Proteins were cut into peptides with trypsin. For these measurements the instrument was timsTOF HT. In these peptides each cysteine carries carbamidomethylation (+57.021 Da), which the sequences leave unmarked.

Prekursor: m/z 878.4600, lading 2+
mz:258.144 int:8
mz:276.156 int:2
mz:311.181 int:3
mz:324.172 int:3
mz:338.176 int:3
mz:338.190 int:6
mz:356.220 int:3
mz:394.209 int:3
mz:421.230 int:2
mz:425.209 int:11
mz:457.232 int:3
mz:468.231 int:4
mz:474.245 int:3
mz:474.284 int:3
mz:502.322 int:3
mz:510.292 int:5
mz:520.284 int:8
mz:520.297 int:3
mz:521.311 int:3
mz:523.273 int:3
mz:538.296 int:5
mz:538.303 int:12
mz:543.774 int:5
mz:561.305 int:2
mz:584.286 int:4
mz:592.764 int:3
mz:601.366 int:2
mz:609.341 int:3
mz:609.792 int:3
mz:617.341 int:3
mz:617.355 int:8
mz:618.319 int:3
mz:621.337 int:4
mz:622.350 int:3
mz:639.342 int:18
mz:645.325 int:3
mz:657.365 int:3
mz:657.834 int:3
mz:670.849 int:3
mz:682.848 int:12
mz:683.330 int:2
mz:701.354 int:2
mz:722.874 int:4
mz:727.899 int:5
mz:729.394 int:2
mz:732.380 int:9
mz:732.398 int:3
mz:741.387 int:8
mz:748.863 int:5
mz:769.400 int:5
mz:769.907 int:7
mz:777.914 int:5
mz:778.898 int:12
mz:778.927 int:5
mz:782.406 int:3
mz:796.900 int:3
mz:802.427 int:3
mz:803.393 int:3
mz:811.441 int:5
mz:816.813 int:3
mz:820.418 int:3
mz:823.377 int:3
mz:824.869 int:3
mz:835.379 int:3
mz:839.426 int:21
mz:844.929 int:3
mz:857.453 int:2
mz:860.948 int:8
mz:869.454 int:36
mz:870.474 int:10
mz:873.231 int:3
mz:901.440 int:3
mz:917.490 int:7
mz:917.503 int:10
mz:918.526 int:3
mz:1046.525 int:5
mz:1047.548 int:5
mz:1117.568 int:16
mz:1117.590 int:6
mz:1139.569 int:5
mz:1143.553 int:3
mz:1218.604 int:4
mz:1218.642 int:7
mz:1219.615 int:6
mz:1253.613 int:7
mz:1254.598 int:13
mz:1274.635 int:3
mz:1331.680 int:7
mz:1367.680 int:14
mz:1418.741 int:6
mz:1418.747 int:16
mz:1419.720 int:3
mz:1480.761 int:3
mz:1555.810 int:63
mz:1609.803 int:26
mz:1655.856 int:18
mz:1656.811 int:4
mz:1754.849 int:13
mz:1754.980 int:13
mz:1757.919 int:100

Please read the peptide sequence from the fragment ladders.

The precursor's neutral mass is 1754.905 Da, given m/z 878.4600 and charge 2+.

y fragments, read from the C-terminus, starting with one water and one proton (19.018):
y2 276.156: +257.138 = a gap consistent with E + K, or R + T
y4 502.322: +226.166 = a gap consistent with L/I + L/I
y5 617.355: +115.033 = D
y6 732.380: +115.025 = D
y8 917.490: +185.110 = a gap consistent with G + K
y9 1046.525: +129.035 = a gap consistent with E
y10 1117.568: +71.043 = A
y11 1218.604: +101.036 = T
y12 1331.680: +113.076 = L/I
Last y ion to MH+: 424.23 = a stretch that the mass alone does not identify

The b series is read from the N-terminus and starts from a proton (1.007):
b ion 338.176: +337.169 = a stretch that the mass alone does not identify
b ion 425.209: +87.033 = S
b ion 538.296: +113.087 = L/I
b ion 639.342: +101.046 = T
b ion 839.426: +200.084 = a gap consistent with A + E
b ion 1139.569: +300.143 = a stretch that the mass alone does not identify
b ion 1254.598: +115.029 = D
b ion 1367.680: +113.082 = L/I
b ion 1480.761: +113.081 = L/I
b ion 1609.803: +129.042 = E
The gap from the last b ion to the whole peptide (MH+, less water) is 128.10, which corresponds to K

Sequence with mass gaps: [gap 337.169]SLTA[gap 129.035][gap 185.110]DDLLEK. Mass does not tell L from I, so L stands for either.

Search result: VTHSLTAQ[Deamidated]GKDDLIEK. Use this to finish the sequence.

337.169: VTH, 337.175 by calculation
129.035: Q[Deamidated], 129.043 by calculation
185.110: GK, 185.116 by calculation
Its calculated mass is 1754.905 Da, and the precursor gives 1754.905.

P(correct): 99%
Fragment matches: y(2)+ (276.156) | y(4)+ (502.322) | y(5)+ (617.355) | y(6)+ (732.380) | y(8)+ (917.490) | y(9)+ (1046.525) | y(10)+ (1117.568) | y(11)+ (1218.604) | y(12)+ (1331.680) | y(13)+ (1418.741) | y(14)+ (1555.810) | b(3)+ (338.176) | b(4)+ (425.209) | b(5)+ (538.296) | b(6)+ (639.342) | b(8)+ (839.426) | b(11)+ (1139.569) | b(12)+ (1254.598) | b(13)+ (1367.680) | b(14)+ (1480.761) | b(15)+ (1609.803) | y(2)-H2O+ (258.144) | y(12)-NH3++ (657.834) | y(13)-NH3++ (701.354) | y(14)-H2O++ (769.400) | y(15)-NH3++ (820.418) | b(5)-H2O+ (520.284) | b(6)-H2O+ (621.337) | b(15)-NH3++ (796.900) | prec-H2O++ (869.454) | int. LIE (356.220) | y(14)-H2O++ iso1 (769.907)